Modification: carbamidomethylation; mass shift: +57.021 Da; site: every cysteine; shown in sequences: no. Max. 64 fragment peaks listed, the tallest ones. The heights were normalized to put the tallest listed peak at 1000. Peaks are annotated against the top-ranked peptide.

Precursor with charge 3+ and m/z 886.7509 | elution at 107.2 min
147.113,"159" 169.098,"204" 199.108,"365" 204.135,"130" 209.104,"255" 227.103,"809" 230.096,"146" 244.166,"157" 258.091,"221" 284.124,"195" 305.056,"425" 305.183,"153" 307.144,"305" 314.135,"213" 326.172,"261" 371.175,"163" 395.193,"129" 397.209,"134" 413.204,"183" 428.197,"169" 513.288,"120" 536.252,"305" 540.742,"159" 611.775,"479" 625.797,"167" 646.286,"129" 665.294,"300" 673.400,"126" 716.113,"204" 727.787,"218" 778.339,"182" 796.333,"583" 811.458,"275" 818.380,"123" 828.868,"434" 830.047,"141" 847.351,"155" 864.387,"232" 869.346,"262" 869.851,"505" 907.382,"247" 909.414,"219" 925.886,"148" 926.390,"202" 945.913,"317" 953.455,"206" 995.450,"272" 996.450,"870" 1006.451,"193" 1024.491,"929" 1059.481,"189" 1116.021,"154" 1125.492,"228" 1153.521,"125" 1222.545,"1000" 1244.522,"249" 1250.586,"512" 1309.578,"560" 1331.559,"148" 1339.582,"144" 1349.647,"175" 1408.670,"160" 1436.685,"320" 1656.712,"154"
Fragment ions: 147.11 y1 | 169.10 internal AP | 199.11 internal PE-28 | 204.14 y2 | 227.10 internal PE | 230.10 internal PC-28 | 258.09 internal PC | 305.18 y3 | 314.14 internal SPE | 371.18 internal PCL | 413.20 internal VSPE | 428.20 b4 | 536.25 y5 | 611.78 y11^2 | 646.29 y12-18^2 | 665.29 y6 | 796.33 y7 | 828.87 y15^2 | 830.05 y22^3 | 864.39 y16^2 | 909.41 y8 | 945.91 y17^2 | 995.45 y18^2 | 996.45 y9 | 1059.48 y19^2 | 1116.02 y20^2 | 1125.49 y10 | 1222.55 y11 | 1250.59 b11 | 1309.58 y12 | 1349.65 b12 | 1436.69 b13 | 1656.71 y15
Candidate sequences:
- LGPCLQVYAPEVSPESIMECATGK and a sodium ion in place of a proton (+21.982 Da), position not fixed by the fragments [probable]
Protein's organism: Mus musculus; Observed mass: 2657.231 Da

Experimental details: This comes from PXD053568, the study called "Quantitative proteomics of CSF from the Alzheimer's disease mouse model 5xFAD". The biological source of the sample is Mus musculus. The sample: material: cerebrospinal fluid. The digesting enzyme was trypsin. Instrument = Q Exactive HF; fragmentation = HCD.